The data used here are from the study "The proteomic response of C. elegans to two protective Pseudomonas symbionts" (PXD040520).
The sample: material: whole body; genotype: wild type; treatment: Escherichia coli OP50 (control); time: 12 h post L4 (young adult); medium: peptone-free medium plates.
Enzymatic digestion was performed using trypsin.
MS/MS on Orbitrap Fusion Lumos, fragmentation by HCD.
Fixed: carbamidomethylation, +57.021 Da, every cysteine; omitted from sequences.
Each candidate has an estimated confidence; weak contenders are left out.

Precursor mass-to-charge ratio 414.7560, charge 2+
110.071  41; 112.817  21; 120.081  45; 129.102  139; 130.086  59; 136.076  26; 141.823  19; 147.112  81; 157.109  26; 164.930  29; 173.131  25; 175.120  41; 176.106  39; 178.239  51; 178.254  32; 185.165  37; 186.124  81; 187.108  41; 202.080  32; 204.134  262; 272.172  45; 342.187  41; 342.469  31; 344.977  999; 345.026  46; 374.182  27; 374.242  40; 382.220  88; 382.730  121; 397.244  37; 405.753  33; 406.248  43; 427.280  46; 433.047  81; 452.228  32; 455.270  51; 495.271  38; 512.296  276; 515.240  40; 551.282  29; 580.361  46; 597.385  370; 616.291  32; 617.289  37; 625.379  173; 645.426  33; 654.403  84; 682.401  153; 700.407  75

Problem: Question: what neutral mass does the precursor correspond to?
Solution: Take the m/z, subtract 1.00728, multiply what remains by 2, and you get 827.497 Da.

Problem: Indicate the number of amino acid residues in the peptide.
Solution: Number of residues: 8.

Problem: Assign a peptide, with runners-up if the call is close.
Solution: RQGLGLGK
Estimated confidence: confident

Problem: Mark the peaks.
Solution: [(129.102, "y1-H2O"), (130.086, "y1-NH3"), (147.112, "y1"), (186.124, "y2-H2O"), (187.108, "y2-NH3"), (204.134, "y2"), (342.187, "b3"), (374.242, "y4"), (405.753, "p-H2O(2+)"), (406.248, "p-NH3(2+)"), (427.280, "a4"), (455.270, "b4"), (495.271, "b5-NH3"), (512.296, "b5"), (597.385, "a6"), (625.379, "b6"), (654.403, "a7"), (682.401, "b7")]

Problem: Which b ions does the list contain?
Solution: b3, b4, b5, b6 and b7.

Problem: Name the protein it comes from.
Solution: Histidine phosphatase family protein (acp-6, Q9GUF2), residues 69 to 76.

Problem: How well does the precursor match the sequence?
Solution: m/z calculated: 414.7561. Resulting error: -0.3 ppm.